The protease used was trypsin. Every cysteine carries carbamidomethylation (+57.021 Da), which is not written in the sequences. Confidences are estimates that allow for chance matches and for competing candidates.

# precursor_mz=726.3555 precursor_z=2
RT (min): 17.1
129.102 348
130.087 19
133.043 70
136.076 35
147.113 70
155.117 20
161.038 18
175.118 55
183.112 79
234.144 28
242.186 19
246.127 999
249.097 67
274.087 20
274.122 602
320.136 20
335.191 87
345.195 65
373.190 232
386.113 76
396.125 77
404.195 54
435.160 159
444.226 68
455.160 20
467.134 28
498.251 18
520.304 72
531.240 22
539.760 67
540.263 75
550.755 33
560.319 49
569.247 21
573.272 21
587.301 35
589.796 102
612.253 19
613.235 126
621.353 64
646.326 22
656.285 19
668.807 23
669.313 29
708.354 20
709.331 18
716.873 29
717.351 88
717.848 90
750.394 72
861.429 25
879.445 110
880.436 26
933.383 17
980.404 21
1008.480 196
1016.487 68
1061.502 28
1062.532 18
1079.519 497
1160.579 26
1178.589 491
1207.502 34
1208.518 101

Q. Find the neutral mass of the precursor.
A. 1450.696 Da = 2 × (m/z − 1.00728).

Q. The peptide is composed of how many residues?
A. Number of residues: 13.

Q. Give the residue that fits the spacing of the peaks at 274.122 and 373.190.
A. Gap 99.068: valine (V), residue mass 99.068.

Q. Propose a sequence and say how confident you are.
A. {"CIVAEEETGKTSK": "99%"}

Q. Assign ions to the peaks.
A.
* 246.127 = a2+
* 274.122 = b2+
* 1079.519 = y10+
* 1178.589 = y11+
* 129.102 = y1-H2O+
* 373.190 = b3+
* 1008.480 = y9+
* 879.445 = y8+
* 589.796 = y11++
* 717.848 = precursor-NH3++
* 717.351 = precursor-H2O++
* 335.191 = y3+
* 540.263 = y10++
* 520.304 = y5+
* 750.394 = y7+
* 147.113 = y1+
* 133.043 = a1+
* 444.226 = b4+
* 345.195 = a3+
* 621.353 = y6+
* 550.755 = b10-NH3++
* 234.144 = y2+
* 1061.502 = y10-H2O+
* 1160.579 = y11-H2O+
* 861.429 = y8-H2O+
* 573.272 = b5+
* 130.087 = y1-NH3+

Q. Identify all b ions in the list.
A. b2, b3, b4 and b5.

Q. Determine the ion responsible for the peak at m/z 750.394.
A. That's y7+ at m/z 750.394, in other words the last 7 residues (ETGKTSK), charge 1+.

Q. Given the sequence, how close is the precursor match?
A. Theoretical m/z 726.3560; mass error -0.6 ppm.

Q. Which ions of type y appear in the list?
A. y1, y2, y3, y5, y6, y7, y8, y9, y10 and y11.